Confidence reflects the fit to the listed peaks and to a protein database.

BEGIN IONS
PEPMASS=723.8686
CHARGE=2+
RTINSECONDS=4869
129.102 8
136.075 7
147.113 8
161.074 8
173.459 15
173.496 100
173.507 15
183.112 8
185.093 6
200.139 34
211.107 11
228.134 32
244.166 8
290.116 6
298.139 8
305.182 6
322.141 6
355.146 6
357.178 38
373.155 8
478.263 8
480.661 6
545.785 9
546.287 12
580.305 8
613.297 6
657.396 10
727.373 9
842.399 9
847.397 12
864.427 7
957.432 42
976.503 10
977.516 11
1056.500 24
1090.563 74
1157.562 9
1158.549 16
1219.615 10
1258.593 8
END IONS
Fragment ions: 147.113 y1 +K, 244.166 y2 +P, 478.263 y4 +YA, 1090.563 y9, 545.785 y9++, 1219.615 y10 +E, 228.134 b2 +NL, 357.178 b3 +E, 129.102 y1-H2O, 211.107 b2-NH3, 200.139 a2, 136.075 imm. Y, 546.287 y9++ isotope
Proposed peptide: NLEPC(cm)LQIYAPK (confidence 0.90)
Theoretical neutral mass: 1445.7225 Da | Error: +0.1 ppm | Explained intensity: 41% | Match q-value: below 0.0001 | Residues whose order the peaks leave open: N1-L2, P4-I8, Y9-A10

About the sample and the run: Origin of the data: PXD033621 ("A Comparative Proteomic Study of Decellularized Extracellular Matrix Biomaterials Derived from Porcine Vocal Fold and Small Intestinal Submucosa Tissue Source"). Taxonomy: Sus scrofa. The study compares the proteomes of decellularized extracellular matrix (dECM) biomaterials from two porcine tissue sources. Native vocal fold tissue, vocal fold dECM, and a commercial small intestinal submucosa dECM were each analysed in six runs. The protease here was trypsin. Instrument | Orbitrap Fusion.